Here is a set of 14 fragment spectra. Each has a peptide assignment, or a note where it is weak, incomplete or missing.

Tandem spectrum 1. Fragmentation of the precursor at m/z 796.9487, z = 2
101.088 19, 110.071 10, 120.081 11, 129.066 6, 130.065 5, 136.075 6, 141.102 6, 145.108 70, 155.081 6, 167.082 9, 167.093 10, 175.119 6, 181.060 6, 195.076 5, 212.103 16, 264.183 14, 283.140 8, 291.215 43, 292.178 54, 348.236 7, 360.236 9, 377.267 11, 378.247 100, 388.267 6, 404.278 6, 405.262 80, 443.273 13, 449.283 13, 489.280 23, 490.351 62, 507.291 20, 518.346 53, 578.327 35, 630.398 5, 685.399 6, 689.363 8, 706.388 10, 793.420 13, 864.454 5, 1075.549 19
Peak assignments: y(1) +K(itraq4) at 291.215, y(2) +S at 378.247, y(3) +E at 507.291, y(4) +A at 578.327, y(5) +Q at 706.388, y(6) +S at 793.420, y(7) +A at 864.454, y(9) +PN at 1075.549, b(1) +(itraq4)-F at 292.178, b(2) +L at 405.262, b(3) +I at 518.346, y(2)-H2O at 360.236, y(3)-H2O at 489.280, y(5)-NH3 at 689.363, a(1) at 264.183, a(2) at 377.267, a(3) at 490.351, internal PN at 212.103, internal PNA at 283.140, imm. F at 120.081, tag ion at 145.108
Matches: {"(itraq4)-FLIPNASQAESK(itraq4)": 0.99}
Mass error: +0.9 ppm
Neutral mass: 1591.883 Da
Residues the ladder does not order: P4-N5

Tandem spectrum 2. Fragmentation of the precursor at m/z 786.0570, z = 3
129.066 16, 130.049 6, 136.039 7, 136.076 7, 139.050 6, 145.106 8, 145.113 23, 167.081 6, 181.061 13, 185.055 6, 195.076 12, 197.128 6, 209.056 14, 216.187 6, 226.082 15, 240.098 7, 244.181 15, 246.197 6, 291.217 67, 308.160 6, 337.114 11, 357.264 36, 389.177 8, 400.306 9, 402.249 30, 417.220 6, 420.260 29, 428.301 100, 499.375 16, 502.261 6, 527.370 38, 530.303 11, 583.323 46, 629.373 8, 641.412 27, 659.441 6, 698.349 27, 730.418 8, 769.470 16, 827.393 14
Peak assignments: y(1) +K(itraq4) at 291.217, y(2) +E at 420.260, y(3) +Y at 583.323, y(4) +D at 698.349, y(5) +E at 827.393, b(1) +(itraq4)-V at 244.181, b(2) +L at 357.264, b(3) +A at 428.301, b(4) +V at 527.370, b(5) +N at 641.412, b(6) +Q at 769.470, y(2)-H2O at 402.249, a(1) at 216.187, a(3) at 400.306, a(4) at 499.375, imm. Y at 136.076
Matches: {"(itraq4)-VLAVNQENEQLM(ox)EDYEK(itraq4)": 0.99}
Mass error: -0.7 ppm
Neutral mass: 2355.149 Da
Residues the ladder does not order: E7-M12

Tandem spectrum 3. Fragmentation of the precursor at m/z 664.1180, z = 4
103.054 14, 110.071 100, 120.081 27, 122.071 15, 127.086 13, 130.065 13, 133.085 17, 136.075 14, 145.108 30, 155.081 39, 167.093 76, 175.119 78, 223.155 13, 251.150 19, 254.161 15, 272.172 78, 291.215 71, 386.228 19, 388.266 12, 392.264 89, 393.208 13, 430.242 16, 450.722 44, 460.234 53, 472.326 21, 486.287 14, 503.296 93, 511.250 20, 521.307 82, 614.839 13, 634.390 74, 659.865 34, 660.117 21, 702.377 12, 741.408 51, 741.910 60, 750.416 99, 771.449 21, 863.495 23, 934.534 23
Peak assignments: y(1) +K(itraq4) at 291.215, y(2) +T at 392.264, y(3) +E at 521.307, y(4) +I at 634.390, y(5) +H at 771.449, y(5)^2 at 386.228, y(7)^2 +LS at 486.287, y(10)^2 +AAD at 614.839, y(13)^2 +PGV at 741.408, b(3) +(itraq4)-LTL at 472.326, b(5) +YD at 750.416, b(6) +I at 863.495, b(7) +A at 934.534, y(3)-H2O at 503.296, prec-NH3^4 at 659.865, internal PG-CO at 127.086, internal PG at 155.081, internal HI-CO at 223.155, internal HI at 251.150, internal PGVAAD at 511.250, imm. H at 110.071, imm. Y at 136.075, tag ion at 145.108, prec-NH3^4 M+1 at 660.117, y(13)^2 M+1 at 741.910
Matches: {"(itraq4)-LTLYDIAHTPGVAADLSHIETK(itraq4)": 0.99}
Mass error: +2.3 ppm
Neutral mass: 2652.443 Da
Residues the ladder does not order: L1-L3, Y4-D5, H8-T9, P10-V12, A13-D15, L16-S17

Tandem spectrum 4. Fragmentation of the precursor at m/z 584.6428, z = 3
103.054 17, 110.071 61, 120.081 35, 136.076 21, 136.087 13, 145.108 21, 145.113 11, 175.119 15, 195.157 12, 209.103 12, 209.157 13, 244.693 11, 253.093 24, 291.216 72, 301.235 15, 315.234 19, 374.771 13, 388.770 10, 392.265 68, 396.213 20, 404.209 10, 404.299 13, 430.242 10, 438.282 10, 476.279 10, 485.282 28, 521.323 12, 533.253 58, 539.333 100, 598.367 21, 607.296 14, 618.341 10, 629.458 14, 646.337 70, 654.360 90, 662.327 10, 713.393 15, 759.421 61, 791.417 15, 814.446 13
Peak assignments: y(1) +K(itraq4) at 291.216, y(2) +T at 392.265, y(3) +F at 539.333, y(4) +D at 654.360, y(5) +H at 791.417, y(5)^2 at 396.213, b(2) +(itraq4)-MQ at 404.209, b(3) +E at 533.253, b(4) +L at 646.337, b(5) +L at 759.421, b(9)^2 at 607.296, y(3)-H2O at 521.323, a(4) at 618.341, internal AH at 209.103, internal HD at 253.093, imm. H at 110.071, imm. F at 120.081
Matches: {"(itraq4)-MQELLMAHDFTK(itraq4)": 0.99}
Mass error: +4.3 ppm
Neutral mass: 1750.907 Da
Residues the ladder does not order: M1-Q2, M6-A7

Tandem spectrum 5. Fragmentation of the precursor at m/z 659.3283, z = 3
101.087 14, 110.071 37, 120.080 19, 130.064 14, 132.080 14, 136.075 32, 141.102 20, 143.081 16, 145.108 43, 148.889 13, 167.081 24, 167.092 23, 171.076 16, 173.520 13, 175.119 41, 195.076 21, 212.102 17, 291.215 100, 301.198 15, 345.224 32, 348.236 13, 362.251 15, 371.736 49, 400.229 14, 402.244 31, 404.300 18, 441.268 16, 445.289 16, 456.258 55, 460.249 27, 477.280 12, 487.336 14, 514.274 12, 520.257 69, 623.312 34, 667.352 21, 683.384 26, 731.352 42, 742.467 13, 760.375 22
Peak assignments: y(1) +R at 175.119, y(3) +VA at 345.224, y(4) +D at 460.249, y(5) +Y at 623.312, y(6) +H at 760.375, b(3) +(itraq4)-IM(ox)D at 520.257, b(5) +PN at 731.352, b(3)-CH4SO at 456.258, b(5)-CH4SO at 667.352, imm. H at 110.071, imm. Y at 136.075, tag ion at 145.108
Matches: {"(itraq4)-IM(ox)DPNIVGSEHYDVAR": 0.90}
Mass error: +2.0 ppm
Neutral mass: 1974.963 Da
Residues the ladder does not order: I1-D3, P4-N5, I6-E10, V14-A15

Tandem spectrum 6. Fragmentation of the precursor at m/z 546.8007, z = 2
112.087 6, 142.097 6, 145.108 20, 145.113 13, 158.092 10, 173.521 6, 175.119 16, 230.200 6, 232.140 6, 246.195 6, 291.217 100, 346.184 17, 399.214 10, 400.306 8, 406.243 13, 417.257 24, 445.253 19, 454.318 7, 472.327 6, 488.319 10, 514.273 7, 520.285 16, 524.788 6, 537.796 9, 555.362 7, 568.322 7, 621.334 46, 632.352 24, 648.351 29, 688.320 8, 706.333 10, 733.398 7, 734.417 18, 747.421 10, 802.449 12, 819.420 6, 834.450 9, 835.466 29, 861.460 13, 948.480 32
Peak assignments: y(1) +R at 175.119, y(4) +TLV at 488.319, y(5) +C(cam) at 648.351, y(6) +V at 747.421, y(7) +N at 861.460, b(1) +(itraq4)-S at 232.140, b(2) +N at 346.184, b(3) +V at 445.253, b(5) +C(cam)T at 706.333, b(6) +L at 819.420, y(1)-NH3 at 158.092, b(5)-H2O at 688.320, a(3) at 417.257, prec-H2O^2 at 537.796, imm. R-NH3 at 112.087, tag ion at 145.108
Matches: {"(itraq4)-SNVC(cam)TLVR": 0.99}
Mass error: -1.0 ppm
Neutral mass: 1091.587 Da
Residues the ladder does not order: none

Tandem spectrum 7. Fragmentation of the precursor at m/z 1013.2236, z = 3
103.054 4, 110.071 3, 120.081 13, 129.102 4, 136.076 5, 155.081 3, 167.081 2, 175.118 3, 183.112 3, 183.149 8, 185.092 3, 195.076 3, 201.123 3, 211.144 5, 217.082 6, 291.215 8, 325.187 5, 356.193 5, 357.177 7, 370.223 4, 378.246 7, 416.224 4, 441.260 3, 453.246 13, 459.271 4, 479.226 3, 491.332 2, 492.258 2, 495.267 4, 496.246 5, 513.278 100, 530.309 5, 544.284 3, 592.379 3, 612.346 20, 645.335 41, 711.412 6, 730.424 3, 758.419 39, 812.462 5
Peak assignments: y(1) +R at 175.118, y(4) +PSG at 416.224, y(5) +P at 513.278, y(6) +V at 612.346, y(7) +V at 711.412, y(8) +T at 812.462, b(4) at 459.271, b(5) +A at 530.309, b(6) +D at 645.335, b(7) +I at 758.419, y(5)-H2O at 495.267, y(5)-NH3 at 496.246, b(3)-H2O at 370.223, b(4)-H2O at 441.260, a(7) at 730.424, internal PS-H2O at 167.081, internal IS-H2O at 183.112, internal IP-CO at 183.149, internal PS at 185.092, internal IS at 201.123, internal IP at 211.144, internal SE at 217.082, internal PIN at 325.187
Matches: {"(itraq4)-VGSAADIPINISETDLSLLTATVVPPSGR": 0.90}
Mass error: +0.8 ppm
Neutral mass: 3036.649 Da
Residues the ladder does not order: V1-A4, P8-A21, P26-G28

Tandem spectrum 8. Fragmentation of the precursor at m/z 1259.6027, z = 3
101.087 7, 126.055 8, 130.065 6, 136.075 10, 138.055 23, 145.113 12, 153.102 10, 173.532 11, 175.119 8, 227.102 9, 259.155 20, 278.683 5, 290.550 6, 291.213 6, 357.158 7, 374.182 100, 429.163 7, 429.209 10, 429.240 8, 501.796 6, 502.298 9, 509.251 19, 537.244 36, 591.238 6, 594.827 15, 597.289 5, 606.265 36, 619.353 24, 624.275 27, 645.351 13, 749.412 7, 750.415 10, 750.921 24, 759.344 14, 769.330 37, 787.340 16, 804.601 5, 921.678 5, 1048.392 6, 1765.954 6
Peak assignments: y(1) +R at 175.119, y(5) at 619.353, y(8)^2 +NIR at 501.796, y(10)^2 +GE at 594.827, y(11)^2 +T at 645.351, y(13)^2 +PI at 750.415, b(1) +(itraq4)-N at 259.155, b(2) +D at 374.182, b(3) +Y at 537.244, b(4) +S at 624.275, b(5) +Y at 787.340, b(2)-NH3 at 357.158, b(4)-H2O at 606.265, b(5)-H2O at 769.330, a(3) at 509.251, a(5) at 759.344, internal PE at 227.102, imm. Y at 136.075
Matches: {"(itraq4)-NDYSYWLSTPEPM(ox)PM(ox)SMAPITGENIRPFISR": 0.30, "(itraq4)-NDYSYWLSTPEPM(ox)PMSM(ox)APITGENIRPFISR": 0.30, "(itraq4)-NDYSYWLSTPEPMPM(ox)SM(ox)APITGENIRPFISR": 0.30}
Neutral mass: 3775.786 Da

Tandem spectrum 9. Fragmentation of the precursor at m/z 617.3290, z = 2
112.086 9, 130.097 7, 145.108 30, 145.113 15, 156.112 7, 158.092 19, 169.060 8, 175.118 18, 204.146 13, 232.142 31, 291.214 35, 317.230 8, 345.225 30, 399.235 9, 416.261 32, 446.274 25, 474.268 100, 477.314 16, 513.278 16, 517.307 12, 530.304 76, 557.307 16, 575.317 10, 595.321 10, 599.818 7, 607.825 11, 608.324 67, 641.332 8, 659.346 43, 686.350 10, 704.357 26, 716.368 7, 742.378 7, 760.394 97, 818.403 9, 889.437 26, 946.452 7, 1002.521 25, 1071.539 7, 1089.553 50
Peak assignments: y(1) +R at 175.118, y(4) +AGL at 416.261, y(5) +N at 530.304, y(6) +E at 659.346, y(7) +T at 760.394, y(9) +LE at 1002.521, b(1) +(itraq4)-S at 232.142, b(2) +L at 345.225, b(3) +E at 474.268, b(4) +T at 575.317, b(5) +E at 704.357, b(6) +N at 818.403, b(7) +A at 889.437, b(8) +G at 946.452, y(1)-NH3 at 158.092, y(4)-NH3 at 399.235, y(5)-NH3 at 513.278, y(6)-H2O at 641.332, y(7)-H2O at 742.378, b(4)-H2O at 557.307, b(5)-H2O at 686.350, a(1) at 204.146, a(2) at 317.230, a(3) at 446.274, prec-H2O^2 at 608.324, imm. R-NH3 at 112.086, tag ion at 145.108
Matches: {"(itraq4)-SLETENAGLR": 0.99}
Mass error: -3.9 ppm
Neutral mass: 1232.643 Da
Residues the ladder does not order: none

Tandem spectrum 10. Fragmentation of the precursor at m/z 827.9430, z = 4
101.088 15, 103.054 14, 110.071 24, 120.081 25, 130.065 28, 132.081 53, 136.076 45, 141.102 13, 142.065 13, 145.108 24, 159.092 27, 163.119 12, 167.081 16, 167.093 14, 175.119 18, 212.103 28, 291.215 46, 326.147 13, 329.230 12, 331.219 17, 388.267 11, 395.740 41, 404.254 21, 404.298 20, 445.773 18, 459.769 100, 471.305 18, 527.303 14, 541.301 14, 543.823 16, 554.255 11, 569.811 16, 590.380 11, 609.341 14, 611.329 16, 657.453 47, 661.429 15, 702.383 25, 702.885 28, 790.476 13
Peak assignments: y(1) +R at 175.119, y(4) +PLK(itraq4) at 657.453, y(4)^2 at 329.230, y(9)^2 at 543.823, y(10)^2 +M at 609.341, y(11)^2 +W at 702.383, b(3) +(itraq4)-K(itraq4)LM at 661.429, b(3)^2 at 331.219, b(4) +E at 790.476, b(4)^2 at 395.740, b(5)^2 +Q at 459.769, b(6)^2 +Y at 541.301, b(7)^2 +G at 569.811, b(8)-H2O^2 at 611.329, internal PN at 212.103, internal PNN at 326.147, internal PNNID at 554.255, imm. Y at 136.076, imm. W at 159.092, tag ion at 145.108, y(11)^2 M+1 at 702.885
Matches: {"(itraq4)-K(itraq4)LMEQYGTPNNIDIWMGGVSEPLK(itraq4)R": 0.90}
Mass error: +0.2 ppm
Neutral mass: 3307.743 Da
Residues the ladder does not order: K1-M3, T8-I14, G17-E21, P22-K24

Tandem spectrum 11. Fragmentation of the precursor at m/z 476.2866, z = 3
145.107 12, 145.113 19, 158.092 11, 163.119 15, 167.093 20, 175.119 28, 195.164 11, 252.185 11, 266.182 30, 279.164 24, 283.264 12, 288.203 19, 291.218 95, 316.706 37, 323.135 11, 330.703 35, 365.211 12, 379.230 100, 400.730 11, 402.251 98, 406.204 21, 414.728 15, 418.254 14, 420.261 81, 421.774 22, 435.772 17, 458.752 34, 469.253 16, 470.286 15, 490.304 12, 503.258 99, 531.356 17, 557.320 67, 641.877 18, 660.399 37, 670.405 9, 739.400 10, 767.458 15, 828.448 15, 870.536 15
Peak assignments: y(1) +K(itraq4) at 291.218, y(2) +E at 420.261, y(3) +H at 557.320, y(3)^2 at 279.164, y(4) +L at 670.405, y(5) +P at 767.458, b(2) +(itraq4)-K(itraq4)N at 531.356, b(2)^2 at 266.182, b(3) +E at 660.399, b(3)^2 at 330.703, b(4)^2 +P at 379.230, b(5) +L at 870.536, b(5)^2 at 435.772, y(2)-H2O at 402.251, prec-H2O^3 at 470.286
Matches: {"(itraq4)-K(itraq4)NEPLHEK(itraq4)": 0.99}
Mass error: +5.2 ppm
Neutral mass: 1425.838 Da
Residues the ladder does not order: K1-N2

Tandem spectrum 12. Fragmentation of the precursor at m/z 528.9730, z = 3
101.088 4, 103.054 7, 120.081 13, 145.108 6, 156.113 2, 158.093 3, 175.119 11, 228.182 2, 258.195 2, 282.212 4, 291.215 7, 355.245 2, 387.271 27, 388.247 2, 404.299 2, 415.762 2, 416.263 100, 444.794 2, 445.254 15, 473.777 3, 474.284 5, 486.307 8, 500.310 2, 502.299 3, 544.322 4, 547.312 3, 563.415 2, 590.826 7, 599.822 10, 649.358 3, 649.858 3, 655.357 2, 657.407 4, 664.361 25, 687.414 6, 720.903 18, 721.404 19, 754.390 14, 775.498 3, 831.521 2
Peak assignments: y(1) +R at 175.119, y(3) +VL at 387.271, y(4) +D at 502.299, y(6) +GK(itraq4) at 831.521, y(6)^2 at 416.263, y(7)^2 +D at 473.777, y(8)^2 +F at 547.312, y(9)^2 +S at 590.826, y(10)^2 +F at 664.361, b(1) +(itraq4)-I at 258.195, b(5) at 754.390, b(8)^2 +GK(itraq4)D at 599.822, b(9)^2 +V at 649.358, y(1)-NH3 at 158.093, y(10)-H2O^2 at 655.357, b(3)-H2O at 474.284, internal DGK(itraq4) at 445.254, internal GK(itraq4)DV at 544.322, imm. F at 120.081, tag ion at 145.108, b(9)^2 M+1 at 649.858
Matches: {"(itraq4)-IFSFDGK(itraq4)DVLR": 0.99}
Mass error: +3.6 ppm
Neutral mass: 1583.897 Da
Residues the ladder does not order: G6-K7

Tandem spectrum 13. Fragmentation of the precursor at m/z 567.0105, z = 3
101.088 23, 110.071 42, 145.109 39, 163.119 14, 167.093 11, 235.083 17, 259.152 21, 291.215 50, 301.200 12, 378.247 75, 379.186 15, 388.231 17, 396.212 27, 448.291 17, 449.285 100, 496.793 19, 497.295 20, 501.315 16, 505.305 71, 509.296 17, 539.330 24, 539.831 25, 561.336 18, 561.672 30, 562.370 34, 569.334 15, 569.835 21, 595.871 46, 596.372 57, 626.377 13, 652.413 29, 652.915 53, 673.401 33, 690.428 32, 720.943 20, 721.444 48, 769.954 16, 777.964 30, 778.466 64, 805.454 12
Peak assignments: y(1) +K(itraq4) at 291.215, y(2) +S at 378.247, y(3) +A at 449.285, y(4) +L at 562.370, y(5) +Q at 690.428, y(6) +D at 805.454, y(7)^2 +K(itraq4) at 539.330, y(8)^2 +I at 595.871, y(9)^2 +I at 652.413, y(10)^2 +H at 720.943, b(1) +(itraq4)-N at 259.152, b(2) +H at 396.212, b(3) +I at 509.296, b(6)^2 +IK(itraq4)D at 505.305, b(7)^2 +Q at 569.334, y(5)-NH3 at 673.401, b(2)-NH3 at 379.186, b(6)-NH3^2 at 496.793, prec-NH3^3 at 561.336, internal K(itraq4)D at 388.231, internal IK(itraq4)D at 501.315, imm. H at 110.071, tag ion at 145.109, b(6)-NH3^2 M+1 at 497.295, y(7)^2 M+1 at 539.831, prec-NH3^3 M+1 at 561.672, b(7)^2 M+1 at 569.835, y(8)^2 M+1 at 596.372
Matches: {"(itraq4)-NHIIK(itraq4)DQLASK(itraq4)": 0.99}
Mass error: -3.4 ppm
Neutral mass: 1698.010 Da
Residues the ladder does not order: none

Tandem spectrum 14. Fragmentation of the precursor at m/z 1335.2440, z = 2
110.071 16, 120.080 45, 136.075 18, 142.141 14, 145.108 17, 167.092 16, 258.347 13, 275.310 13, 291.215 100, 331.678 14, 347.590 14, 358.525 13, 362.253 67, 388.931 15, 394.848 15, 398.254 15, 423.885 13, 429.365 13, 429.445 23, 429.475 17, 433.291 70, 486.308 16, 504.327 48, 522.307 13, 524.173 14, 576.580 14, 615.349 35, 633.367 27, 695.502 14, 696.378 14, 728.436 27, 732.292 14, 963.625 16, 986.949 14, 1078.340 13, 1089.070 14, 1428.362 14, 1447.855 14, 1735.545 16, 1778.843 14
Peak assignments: y(1) +K(itraq4) at 291.215, y(2) +A at 362.253, y(3) +A at 433.291, y(4) +A at 504.327, y(5) +E at 633.367, b(3) +(itraq4)-VLE at 486.308, b(4) +E at 615.349, b(5) +L at 728.436, imm. H at 110.071, tag ion at 145.108
Matches: {"(itraq4)-VLEELHK(itraq4)AEDSLLAAEEAAAK(itraq4)": 0.90}
Mass error: +3.2 ppm
Neutral mass: 2668.473 Da
Residues the ladder does not order: V1-E3, H6-E16

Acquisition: Sample origin: Homo sapiens. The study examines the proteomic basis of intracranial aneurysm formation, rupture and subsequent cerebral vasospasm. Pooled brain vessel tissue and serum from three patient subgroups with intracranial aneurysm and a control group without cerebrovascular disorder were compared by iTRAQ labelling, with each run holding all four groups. Sample conditions: material: brain vessel tissue; groups in itraq mix: control and three intracranial aneurysm subgroups (pooled). The proteins had been digested by trypsin. Data were collected with HCD fragmentation on LTQ Orbitrap.